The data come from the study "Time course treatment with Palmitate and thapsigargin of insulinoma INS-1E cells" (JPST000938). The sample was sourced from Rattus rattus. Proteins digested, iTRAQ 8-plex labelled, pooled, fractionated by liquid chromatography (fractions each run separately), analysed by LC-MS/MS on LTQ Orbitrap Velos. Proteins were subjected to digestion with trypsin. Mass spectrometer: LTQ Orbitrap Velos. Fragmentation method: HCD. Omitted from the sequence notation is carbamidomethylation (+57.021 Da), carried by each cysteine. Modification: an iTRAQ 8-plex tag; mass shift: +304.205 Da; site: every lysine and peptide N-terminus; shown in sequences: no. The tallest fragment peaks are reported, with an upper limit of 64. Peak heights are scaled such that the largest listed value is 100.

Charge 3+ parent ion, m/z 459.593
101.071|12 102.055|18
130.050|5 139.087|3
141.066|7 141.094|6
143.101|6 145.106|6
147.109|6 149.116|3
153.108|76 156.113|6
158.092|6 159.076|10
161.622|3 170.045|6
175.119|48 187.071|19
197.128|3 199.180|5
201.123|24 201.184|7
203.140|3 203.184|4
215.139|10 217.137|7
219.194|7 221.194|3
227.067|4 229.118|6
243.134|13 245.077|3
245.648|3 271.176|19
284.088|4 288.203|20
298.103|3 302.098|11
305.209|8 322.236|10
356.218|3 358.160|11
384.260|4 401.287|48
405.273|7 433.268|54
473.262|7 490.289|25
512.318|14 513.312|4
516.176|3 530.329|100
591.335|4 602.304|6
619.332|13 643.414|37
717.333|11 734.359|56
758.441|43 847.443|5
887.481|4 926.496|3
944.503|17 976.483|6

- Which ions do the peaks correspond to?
  imm Q 101.071, imm E 102.055, y1-NH3+ 158.092, internal GE-CO 159.076, y1+ 175.119, internal GE 187.071, internal DI-CO 201.123, internal IE-CO 215.139, internal ED-H2O 227.067, internal DI 229.118, internal IE 243.134, internal ED 245.077, y2-NH3+ 271.176, internal GED-H2O 284.088, y2+ 288.203, internal GED 302.098, cleaved tag 305.209, internal IEI 356.218, internal EDI 358.160, y3-NH3+ 384.260, y3+ 401.287, a1+ 405.273, b1+ 433.268, b2-NH3+ 473.262, b2+ 490.289, y4-H2O+ 512.318, y4+ 530.329, a3+ 591.335, b3-NH3+ 602.304, b3+ 619.332, y5+ 643.414, b4-NH3+ 717.333, b4+ 734.359, y6+ 758.441, b5+ 847.443, y7+ 887.481, y8-H2O+ 926.496, y8+ 944.503, b6+ 976.483

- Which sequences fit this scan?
  QGEDIEIIR
Confidence in the match: 0.99

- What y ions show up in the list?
  y1, y2, y3, y4, y5, y6, y7 and y8.

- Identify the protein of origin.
  FYN-binding protein 1 (Fyb1, D3ZIE4, Rattus norvegicus), residues 532 to 540 (shared; other genes: 1).